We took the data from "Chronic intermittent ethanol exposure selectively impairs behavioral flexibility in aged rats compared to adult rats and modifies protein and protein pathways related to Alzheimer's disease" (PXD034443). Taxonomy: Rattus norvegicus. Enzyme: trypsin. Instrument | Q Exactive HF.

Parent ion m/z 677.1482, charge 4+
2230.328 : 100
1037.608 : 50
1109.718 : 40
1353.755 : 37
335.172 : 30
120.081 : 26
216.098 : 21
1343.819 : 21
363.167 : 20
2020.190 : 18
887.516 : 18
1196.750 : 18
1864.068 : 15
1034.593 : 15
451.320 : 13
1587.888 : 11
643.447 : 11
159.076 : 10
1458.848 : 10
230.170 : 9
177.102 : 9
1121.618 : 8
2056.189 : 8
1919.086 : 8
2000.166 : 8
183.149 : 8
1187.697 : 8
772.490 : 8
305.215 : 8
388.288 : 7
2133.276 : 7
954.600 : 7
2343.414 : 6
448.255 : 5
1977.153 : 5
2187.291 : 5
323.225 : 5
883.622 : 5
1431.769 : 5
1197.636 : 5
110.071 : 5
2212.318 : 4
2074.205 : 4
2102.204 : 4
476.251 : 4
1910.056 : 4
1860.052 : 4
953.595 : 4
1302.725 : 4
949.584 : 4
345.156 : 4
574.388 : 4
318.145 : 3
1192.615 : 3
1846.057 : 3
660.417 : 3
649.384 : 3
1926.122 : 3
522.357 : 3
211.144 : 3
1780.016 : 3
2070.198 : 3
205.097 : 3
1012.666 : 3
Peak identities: 451.320 -> y1, 883.622 -> y2, 1012.666 -> y3, 1109.718 -> y4, 1196.750 -> y5, 1343.819 -> y6, 1458.848 -> y7, 1587.888 -> y8, 2020.190 -> y9, 2133.276 -> y10, 2230.328 -> y11, 2343.414 -> y12, 159.076 -> b2, 216.098 -> b3, 363.167 -> b4, 476.251 -> b5, 2212.318 -> y11-H2O, 345.156 -> b4-H2O, 335.172 -> a4, 448.255 -> a5, 177.102 -> int. GF-CO, 183.149 -> int. IP-CO, 205.097 -> int. GF, 211.144 -> int. IP, 643.447 -> int. PIK(tmtpro), 772.490 -> int. PIK(tmtpro)E, 887.516 -> int. PIK(tmtpro)ED, 120.081 -> imm. F, 305.215 -> cleaved tag
Interpretation: SAGFIPIK(tmtpro)EDFSPEK(tmtpro)K(tmtpro) (99%)
PTMs: a TMTpro tag on K8, a TMTpro tag on K15 and a TMTpro tag on K16
Elemental formula: C107[13C]21H204N22[15N]6O34
Precursor error: +0.6 ppm
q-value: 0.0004
Protein: Microtubule-associated protein 1B (Map1b, P15205)
Neutral mass: 2704.564 Da